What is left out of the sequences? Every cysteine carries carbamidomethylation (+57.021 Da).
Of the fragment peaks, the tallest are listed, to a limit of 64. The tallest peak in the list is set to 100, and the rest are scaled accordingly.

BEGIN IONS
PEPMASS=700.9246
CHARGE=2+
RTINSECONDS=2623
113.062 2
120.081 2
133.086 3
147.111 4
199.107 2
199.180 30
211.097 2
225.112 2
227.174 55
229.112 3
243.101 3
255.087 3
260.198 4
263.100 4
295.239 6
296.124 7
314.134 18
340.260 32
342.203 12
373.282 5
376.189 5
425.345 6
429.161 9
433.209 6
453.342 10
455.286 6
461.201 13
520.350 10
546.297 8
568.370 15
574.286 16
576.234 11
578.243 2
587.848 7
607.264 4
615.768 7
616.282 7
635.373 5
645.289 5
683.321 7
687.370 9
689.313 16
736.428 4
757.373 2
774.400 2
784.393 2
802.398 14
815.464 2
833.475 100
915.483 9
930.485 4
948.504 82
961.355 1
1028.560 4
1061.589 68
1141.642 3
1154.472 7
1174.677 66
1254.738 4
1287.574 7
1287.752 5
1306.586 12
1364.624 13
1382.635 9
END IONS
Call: ILLLDPTDFLIK 0.50; LLLLDPTDFLIK 0.50
I/L variants: identical fragment masses.
Peak labels for the first candidate: y7 (833.48), y8 (948.50), y9 (1061.59), y10 (1174.68), b2 (227.17), b3 (340.26), a2 (199.18), int. DPT (314.13), int. PTDFL (574.29), b5 (568.37), int. PTDF (461.20), int. LLD (342.20), y4 (520.35), b4 (453.34), int. PTDFLI (687.37), int. DPTD (429.16), y10++ (587.85), int. DPT-H2O (296.12), int. LLLD (455.29), int. DFL (376.19), y5 (635.37), y3 (373.28), y11 (1287.75), y6 (736.43), y2 (260.20), b11 (1254.74), y1 (147.11), y8-H2O (930.49), b9 (1028.56), int. DF (263.10), b10 (1141.64), imm. F (120.08), y7-H2O (815.46), int. PT (199.11)

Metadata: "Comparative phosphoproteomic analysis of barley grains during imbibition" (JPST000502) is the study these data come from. Experimental condition: organism: Hordeum vulgare; strain: Golden Promise; material: embryo; extract: phosphopeptide enrichment (HAMMOC, titania). Digestion was done with trypsin. Instrument: TripleTOF 5600.